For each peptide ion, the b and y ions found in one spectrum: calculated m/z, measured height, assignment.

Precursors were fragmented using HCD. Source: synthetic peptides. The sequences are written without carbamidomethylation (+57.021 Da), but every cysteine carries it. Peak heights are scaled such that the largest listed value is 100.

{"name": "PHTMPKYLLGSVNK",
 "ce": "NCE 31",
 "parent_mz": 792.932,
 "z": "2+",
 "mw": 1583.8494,
 "peakList": [[147.113, 20.4, "y(1)"], [235.119, 100.0, "b(2)"], [261.156, 24.5, "y(2)"], [336.167, 16.3, "b(3)"], [360.224, 4.1, "y(3)"], [447.256, 4.1, "y(4)"], [467.207, 12.2, "b(4)"], [504.278, 14.3, "y(5)"], [559.832, 4.1, "y(10)(2+)"], [613.324, 4.1, "b(11)(2+)"], [617.362, 8.2, "y(6)"], [662.858, 2.0, "b(12)(2+)"], [719.879, 4.1, "b(13)(2+)"], [744.406, 28.6, "y(13)(2+)"], [855.418, 4.1, "b(7)"], [893.509, 6.1, "y(8)"], [968.502, 6.1, "b(8)"], [1081.586, 8.2, "b(9)"], [1118.657, 46.9, "y(10)"], [1138.608, 4.1, "b(10)"], [1225.640, 4.1, "b(11)"], [1249.697, 16.3, "y(11)"], [1324.708, 6.1, "b(12)"], [1350.745, 34.7, "y(12)"]]}

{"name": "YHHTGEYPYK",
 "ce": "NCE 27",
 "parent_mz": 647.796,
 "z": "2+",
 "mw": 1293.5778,
 "peakList": [[147.113, 6.0, "y(1)"], [301.130, 100.0, "b(2)"], [407.229, 18.0, "y(3)"], [438.188, 19.0, "b(3)"], [493.212, 4.0, "b(8)(2+)"], [497.735, 22.0, "y(8)(2+)"], [539.236, 5.0, "b(4)"], [566.265, 26.0, "y(9)(2+)"], [570.292, 10.0, "y(4)"], [725.300, 5.0, "b(6)"], [756.356, 16.0, "y(6)"], [857.404, 26.0, "y(7)"], [888.363, 15.0, "b(7)"], [994.463, 92.0, "y(8)"], [1148.480, 8.0, "b(9)"]]}

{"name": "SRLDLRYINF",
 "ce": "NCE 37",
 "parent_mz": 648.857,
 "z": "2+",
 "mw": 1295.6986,
 "peakList": [[166.086, 13.8, "y(1)"], [244.140, 18.5, "b(2)"], [280.129, 13.8, "y(2)"], [357.224, 9.2, "b(3)"], [371.222, 36.9, "b(6)(2+)"], [452.754, 12.3, "b(7)(2+)"], [472.251, 100.0, "b(4)"], [509.296, 12.3, "b(8)(2+)"], [566.317, 16.9, "b(9)(2+)"], [585.336, 12.3, "b(5)"], [605.341, 4.6, "y(9)(2+)"], [712.378, 6.2, "y(5)"], [825.462, 70.8, "y(6)"], [940.489, 16.9, "y(7)"], [1017.584, 1.5, "b(8)"], [1053.573, 20.0, "y(8)"]]}

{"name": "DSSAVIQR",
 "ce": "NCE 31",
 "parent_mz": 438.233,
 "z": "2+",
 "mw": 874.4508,
 "peakList": [[175.119, 42.0, "y(1)"], [203.066, 25.0, "b(2)"], [258.169, 4.0, "y(4)(2+)"], [290.098, 7.0, "b(3)"], [303.178, 28.0, "y(2)"], [361.135, 9.0, "b(4)"], [416.262, 100.0, "y(3)"], [515.330, 97.0, "y(4)"], [586.367, 74.0, "y(5)"], [673.399, 87.0, "y(6)"]]}

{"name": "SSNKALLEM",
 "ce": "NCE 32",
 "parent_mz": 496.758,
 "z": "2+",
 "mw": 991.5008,
 "peakList": [[150.058, 100.0, "y(1)"], [175.071, 11.0, "b(2)"], [279.101, 11.0, "y(2)"], [289.114, 3.0, "b(3)"], [301.169, 2.0, "b(6)(2+)"], [357.711, 2.0, "b(7)(2+)"], [392.185, 3.0, "y(3)"], [417.209, 13.0, "b(4)"], [422.232, 1.0, "b(8)(2+)"], [488.246, 26.0, "b(5)"], [601.330, 70.0, "b(6)"], [704.401, 4.0, "y(6)"], [714.414, 43.0, "b(7)"], [818.444, 7.0, "y(7)"], [843.457, 12.0, "b(8)"]]}

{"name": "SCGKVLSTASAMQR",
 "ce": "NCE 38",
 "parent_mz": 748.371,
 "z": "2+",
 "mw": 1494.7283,
 "peakList": [[175.119, 27.0, "y(1)"], [248.070, 36.0, "b(2)"], [305.091, 13.0, "b(3)"], [433.186, 7.0, "b(4)"], [505.255, 6.0, "y(4)"], [532.255, 25.0, "b(5)"], [592.287, 14.0, "y(5)"], [645.339, 8.0, "b(6)"], [663.324, 14.0, "y(6)"], [764.372, 24.0, "y(7)"], [851.404, 67.0, "y(8)"], [964.488, 100.0, "y(9)"], [1063.556, 75.0, "y(10)"], [1191.651, 7.0, "y(11)"], [1248.673, 10.0, "y(12)"]]}